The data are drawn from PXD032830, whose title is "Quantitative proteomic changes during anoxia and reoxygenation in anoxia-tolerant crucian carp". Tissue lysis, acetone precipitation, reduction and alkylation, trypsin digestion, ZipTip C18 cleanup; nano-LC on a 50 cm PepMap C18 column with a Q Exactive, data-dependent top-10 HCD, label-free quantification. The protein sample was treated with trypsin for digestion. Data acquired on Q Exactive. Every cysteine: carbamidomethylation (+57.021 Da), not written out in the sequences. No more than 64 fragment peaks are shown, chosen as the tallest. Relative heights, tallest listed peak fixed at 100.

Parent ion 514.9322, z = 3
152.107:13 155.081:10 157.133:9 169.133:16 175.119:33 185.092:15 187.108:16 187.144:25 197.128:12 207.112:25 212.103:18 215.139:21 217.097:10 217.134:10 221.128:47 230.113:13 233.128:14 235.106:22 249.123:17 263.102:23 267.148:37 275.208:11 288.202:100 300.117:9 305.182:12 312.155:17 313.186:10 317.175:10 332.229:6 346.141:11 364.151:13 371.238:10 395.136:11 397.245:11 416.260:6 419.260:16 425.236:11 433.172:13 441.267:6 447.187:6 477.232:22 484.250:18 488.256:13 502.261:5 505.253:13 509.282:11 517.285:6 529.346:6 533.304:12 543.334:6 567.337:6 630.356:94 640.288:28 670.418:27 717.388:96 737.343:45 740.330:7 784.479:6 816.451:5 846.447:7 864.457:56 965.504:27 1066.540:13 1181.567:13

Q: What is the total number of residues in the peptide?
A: The peptide is 14 residues long.

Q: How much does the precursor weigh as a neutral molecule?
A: 1541.775 Da, i.e. (m/z − 1.00728) × 3.

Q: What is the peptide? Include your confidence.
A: {"LTFDTTFSPNSGKK": "99%"}

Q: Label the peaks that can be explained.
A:
* 187.144 = a2
* 197.128 = b2-18
* 215.139 = b2
* 275.208 = y2
* 332.229 = y3
* 346.141 = internal TFD-18
* 364.151 = internal TFD
* 419.260 = y4
* 477.232 = b4
* 484.250 = internal PNSGK
* 533.304 = y5
* 630.356 = y6
* 717.388 = y7
* 846.447 = y8-18
* 864.457 = y8
* 965.504 = y9

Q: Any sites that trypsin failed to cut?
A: 1; cleavage was missed after K13.

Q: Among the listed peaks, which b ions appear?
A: b2 and b4.

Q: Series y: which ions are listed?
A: y2, y3, y4, y5, y6, y7, y8 and y9.

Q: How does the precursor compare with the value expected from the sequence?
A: The theoretical value, m/z 514.9315, yields a relative error of +1.4 ppm.